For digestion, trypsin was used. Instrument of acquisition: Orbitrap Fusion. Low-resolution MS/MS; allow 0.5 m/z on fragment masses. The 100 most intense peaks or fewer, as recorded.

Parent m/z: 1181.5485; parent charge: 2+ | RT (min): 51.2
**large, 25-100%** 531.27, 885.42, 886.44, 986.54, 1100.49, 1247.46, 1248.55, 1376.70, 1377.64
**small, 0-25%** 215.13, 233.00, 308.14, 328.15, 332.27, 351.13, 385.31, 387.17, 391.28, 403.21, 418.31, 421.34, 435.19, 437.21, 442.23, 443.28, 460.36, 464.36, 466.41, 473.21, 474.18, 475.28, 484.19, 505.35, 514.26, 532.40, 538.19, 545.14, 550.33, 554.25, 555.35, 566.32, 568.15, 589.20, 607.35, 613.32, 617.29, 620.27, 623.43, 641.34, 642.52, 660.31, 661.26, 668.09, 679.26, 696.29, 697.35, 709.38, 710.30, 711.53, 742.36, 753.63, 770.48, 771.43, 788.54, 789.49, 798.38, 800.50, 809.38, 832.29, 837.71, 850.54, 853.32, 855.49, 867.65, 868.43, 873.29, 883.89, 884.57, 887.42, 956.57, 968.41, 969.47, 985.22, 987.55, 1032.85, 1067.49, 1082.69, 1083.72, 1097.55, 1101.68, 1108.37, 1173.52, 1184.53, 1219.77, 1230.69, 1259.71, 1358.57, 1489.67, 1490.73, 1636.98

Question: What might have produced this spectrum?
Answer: MTLGYC(cam)FIEFNTPQEAQNAK
Conf.: 99%
Close rivals: none

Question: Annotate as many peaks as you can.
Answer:
885.42 y8
886.44 y8 isotope
1377.64 y12 isotope
1376.70 y12
1100.49 y10
1247.46 y11
986.54 y9 or b8
1248.55 y11 isotope
531.27 y5
443.28 y4-NH3
868.43 y8-NH3
771.43 y7-NH3
332.27 y3
1101.68 y10 isotope
855.49 b7-H2O
1636.98 y14
788.54 y7
460.36 y4
660.31 y6
215.13 b2-H2O
968.41 b8-H2O
532.40 y5 isotope
1489.67 y13
403.21 b4
873.29 b7
770.48 y7-H2O
1358.57 b11-H2O or y12-H2O
328.15 b3-H2O
233.00 b2
442.23 y4-H2O
514.26 y5-NH3
969.47 b8-H2O isotope
1490.73 y13 isotope
538.19 a5
789.49 y7 isotope
385.31 b4-H2O
566.32 b5
709.38 b6-NH3
1097.55 b9-H2O

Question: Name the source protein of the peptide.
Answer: Eukaryotic translation initiation factor 3 subunit B (TIF3B1, Q9C5Z1), residues 103 to 122; number of other genes with the same peptide: 4.

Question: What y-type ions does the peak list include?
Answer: y3, y4, y5, y6, y7, y8, y10, y11, y12, y13 and y14.

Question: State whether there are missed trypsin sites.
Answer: It has none.